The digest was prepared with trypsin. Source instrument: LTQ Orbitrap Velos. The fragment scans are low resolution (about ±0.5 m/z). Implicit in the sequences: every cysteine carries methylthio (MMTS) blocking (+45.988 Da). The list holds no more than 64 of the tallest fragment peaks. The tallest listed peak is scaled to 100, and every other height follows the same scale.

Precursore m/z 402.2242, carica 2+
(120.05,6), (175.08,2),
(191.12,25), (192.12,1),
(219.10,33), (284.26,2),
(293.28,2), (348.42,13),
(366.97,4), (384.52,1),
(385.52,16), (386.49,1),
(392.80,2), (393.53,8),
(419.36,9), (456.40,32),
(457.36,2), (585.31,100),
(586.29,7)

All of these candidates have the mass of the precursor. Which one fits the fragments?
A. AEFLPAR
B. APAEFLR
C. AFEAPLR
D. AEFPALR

Which one? C, AFEAPLR. Matched b and y ions by option: 4 for A, 2 for B, 9 for C and 4 for D.

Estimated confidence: firm, 99%
Peak annotations: {"imm F": 120.05, "a(2)": 191.12, "b(2)": 219.10, "b(3)": 348.42, "y(6)^2+": 366.97, "y(3)": 385.52, "y(3) iso1": 386.49, "precursor-H2O^2+": 393.53, "b(4)": 419.36, "y(4)": 456.40, "y(4) iso1": 457.36, "y(5)": 585.31, "y(5) iso1": 586.29}